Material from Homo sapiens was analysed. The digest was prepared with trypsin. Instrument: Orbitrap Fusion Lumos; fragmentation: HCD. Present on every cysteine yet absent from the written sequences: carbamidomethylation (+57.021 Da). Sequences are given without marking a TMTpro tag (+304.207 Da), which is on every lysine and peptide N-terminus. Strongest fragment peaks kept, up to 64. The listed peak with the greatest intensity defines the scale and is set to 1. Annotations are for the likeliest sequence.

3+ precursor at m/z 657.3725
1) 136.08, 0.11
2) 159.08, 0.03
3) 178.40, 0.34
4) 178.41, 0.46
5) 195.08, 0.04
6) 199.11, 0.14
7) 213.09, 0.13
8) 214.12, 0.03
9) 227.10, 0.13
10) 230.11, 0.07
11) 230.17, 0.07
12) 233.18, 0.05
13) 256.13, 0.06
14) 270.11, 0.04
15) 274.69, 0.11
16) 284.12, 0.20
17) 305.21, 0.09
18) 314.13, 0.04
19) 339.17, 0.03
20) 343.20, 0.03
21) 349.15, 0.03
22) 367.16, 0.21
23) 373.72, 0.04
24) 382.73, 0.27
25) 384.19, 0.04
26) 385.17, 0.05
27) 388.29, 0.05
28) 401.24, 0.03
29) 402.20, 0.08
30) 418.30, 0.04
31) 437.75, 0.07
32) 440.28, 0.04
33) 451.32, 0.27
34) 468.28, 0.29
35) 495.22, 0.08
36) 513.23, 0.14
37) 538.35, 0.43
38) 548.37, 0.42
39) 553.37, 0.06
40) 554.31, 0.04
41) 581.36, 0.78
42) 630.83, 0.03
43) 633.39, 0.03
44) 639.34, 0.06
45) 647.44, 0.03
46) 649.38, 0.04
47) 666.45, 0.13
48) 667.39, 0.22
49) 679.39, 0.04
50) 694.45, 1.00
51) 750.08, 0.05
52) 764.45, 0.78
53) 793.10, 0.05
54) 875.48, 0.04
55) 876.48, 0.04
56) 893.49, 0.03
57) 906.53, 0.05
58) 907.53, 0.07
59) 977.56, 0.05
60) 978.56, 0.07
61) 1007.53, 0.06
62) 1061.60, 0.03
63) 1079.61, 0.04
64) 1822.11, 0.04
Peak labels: 136.08 [imm. Y] | 199.11 [internal PE-CO] | 213.09 [internal PN[Deamidated]] | 227.10 [internal PE] | 230.11 [internal TQ] | 284.12 [internal PN[Deamidated]A] | 305.21 [intact tag] | 314.13 [internal PES] | 373.72 [y4-H2O++] | 382.73 [y4++] | 385.17 [internal PN[Deamidated]AT] | 437.75 [y5-H2O++] | 440.28 [a1] | 451.32 [y1] | 468.28 [b1] | 513.23 [internal PN[Deamidated]ATQ] | 538.35 [y2] | 553.37 [a2] | 581.36 [b2] | 649.38 [y3-H2O] | 666.45 [a3] | 667.39 [y3] | 694.45 [b3] | 764.45 [y4] | 875.48 [y5-NH3] | 876.48 [y5-NH3 isotope] | 906.53 [b5] | 977.56 [b6]
Proposed peptide: YLIPN[Deamidated]ATQPESK
Probability: 0.98
PTMs: deamidation on N5
Precursor error: -3.1 ppm
Explained intensity: 66%
Cleavages seen: 9 of 11
Protein: 14-3-3 protein beta/alpha (YWHAB, P31946)
Position in protein: 106-117
Organism: Homo sapiens
Neutral mass: 1969.096 Da
Order taken from the database: P4-N5, T7-Q8